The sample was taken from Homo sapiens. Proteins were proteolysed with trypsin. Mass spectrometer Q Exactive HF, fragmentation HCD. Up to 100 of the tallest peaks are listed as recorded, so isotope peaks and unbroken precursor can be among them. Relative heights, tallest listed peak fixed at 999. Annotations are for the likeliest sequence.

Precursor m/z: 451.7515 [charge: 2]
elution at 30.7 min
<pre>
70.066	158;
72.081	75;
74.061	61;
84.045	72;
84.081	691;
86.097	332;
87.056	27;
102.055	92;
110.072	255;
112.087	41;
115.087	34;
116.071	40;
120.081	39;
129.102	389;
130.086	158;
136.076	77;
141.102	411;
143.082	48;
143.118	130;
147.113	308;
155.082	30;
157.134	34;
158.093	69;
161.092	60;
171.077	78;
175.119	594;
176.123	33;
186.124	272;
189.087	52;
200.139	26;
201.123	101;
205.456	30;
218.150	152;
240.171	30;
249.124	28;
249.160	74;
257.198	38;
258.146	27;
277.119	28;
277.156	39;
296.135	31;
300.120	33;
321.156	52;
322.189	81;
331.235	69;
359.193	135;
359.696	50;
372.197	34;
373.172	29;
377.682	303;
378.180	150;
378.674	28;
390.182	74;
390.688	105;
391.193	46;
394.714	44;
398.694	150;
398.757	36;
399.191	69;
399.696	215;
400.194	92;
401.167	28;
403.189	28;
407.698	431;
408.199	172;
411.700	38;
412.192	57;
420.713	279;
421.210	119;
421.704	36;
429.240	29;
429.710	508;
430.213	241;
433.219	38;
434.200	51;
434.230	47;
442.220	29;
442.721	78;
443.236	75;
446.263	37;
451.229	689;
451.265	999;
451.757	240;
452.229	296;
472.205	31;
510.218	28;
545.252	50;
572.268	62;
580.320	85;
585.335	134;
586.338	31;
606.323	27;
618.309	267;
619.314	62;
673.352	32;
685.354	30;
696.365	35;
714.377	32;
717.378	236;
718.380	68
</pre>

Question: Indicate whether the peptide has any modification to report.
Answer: Yes, as follows: carbamidomethylation on the N-terminus.

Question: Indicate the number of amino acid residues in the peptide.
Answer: Peptide length = 8 residues.

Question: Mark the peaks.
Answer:
y1+ +K	147.11
y2+ +A	218.15
y3+ +I	331.24
y4+ +D	446.26
y6+ +GD	618.31
y7+ +V	717.38
y7++	359.19
b1+ +[Carbamidomethyl]-K	186.12
b5+	572.27
b6+ +I	685.35
y1-H2O+	129.10
y1-NH3+	130.09
y2-H2O+	200.14
y2-NH3+	201.12
y4-NH3+	429.24
a2+	257.20
parent-NH3++	443.24
int(GDDI)	401.17
Imm-V	72.08
Imm-K-NH3	84.08
Imm-L/I	86.10
y7++ iso1	359.70
y6+ iso1	619.31
y7+ iso1	718.38

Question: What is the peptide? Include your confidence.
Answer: [Carbamidomethyl]-KVGDDIAK, probability 90%

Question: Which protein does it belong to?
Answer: Large ribosomal subunit protein uL11 (RPL12, P30050), residues 41 to 48.

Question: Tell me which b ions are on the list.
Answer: b1, b5 and b6.